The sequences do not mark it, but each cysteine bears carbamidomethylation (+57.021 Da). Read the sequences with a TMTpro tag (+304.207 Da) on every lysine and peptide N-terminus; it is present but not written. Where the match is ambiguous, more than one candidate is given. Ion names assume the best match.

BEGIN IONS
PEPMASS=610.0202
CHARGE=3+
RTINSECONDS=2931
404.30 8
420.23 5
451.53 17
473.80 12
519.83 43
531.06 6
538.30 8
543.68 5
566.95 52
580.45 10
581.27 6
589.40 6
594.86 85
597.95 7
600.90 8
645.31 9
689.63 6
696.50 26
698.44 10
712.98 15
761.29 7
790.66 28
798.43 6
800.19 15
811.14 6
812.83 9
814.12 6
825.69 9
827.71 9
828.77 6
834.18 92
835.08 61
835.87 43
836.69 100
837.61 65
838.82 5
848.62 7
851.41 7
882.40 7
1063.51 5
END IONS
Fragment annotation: 451.53 = y1, 580.45 = y2, 790.66 = y4, 473.80 = y5^2+, 538.30 = y6^2+, 566.95 = y7^2+, 712.98 = y9^2+, 404.30 = b1, 696.50 = b3, 882.40 = b5, 519.83 = b6^2+, 689.63 = b9^2+
Top hit: VYEGERPLT[+27.9949]K
Chance of being right: 0.90
Also possible: n/a
Modified residues: formylation on T9; Formula: C70[13C]14H136N16[15N]4O24; Calculated monoisotopic mass: 1827.0387 Da; Bonds covered: 7 of 9; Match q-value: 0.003; From protein: Endoplasmic reticulum chaperone BiP (Hspa5, P20029); Order not fixed by the main ion series: Y2-E3, P7-L8

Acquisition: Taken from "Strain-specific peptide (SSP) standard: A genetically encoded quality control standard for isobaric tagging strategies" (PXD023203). The sample material stems from Mus musculus. Sample conditions: material: liver; mixed channels: liver from 8 mouse strains (129S1/SvImJ, A/J, C57BL/6J, CAST/EiJ, NOD/ShiLtJ, NZO/HlLtJ, PWK/PhJ, WSB/EiJ). The protease used was trypsin. The instrument in this experiment was Orbitrap Eclipse; ions were fragmented by CID. Fragments were measured at unit resolution, so match them within 0.5 m/z.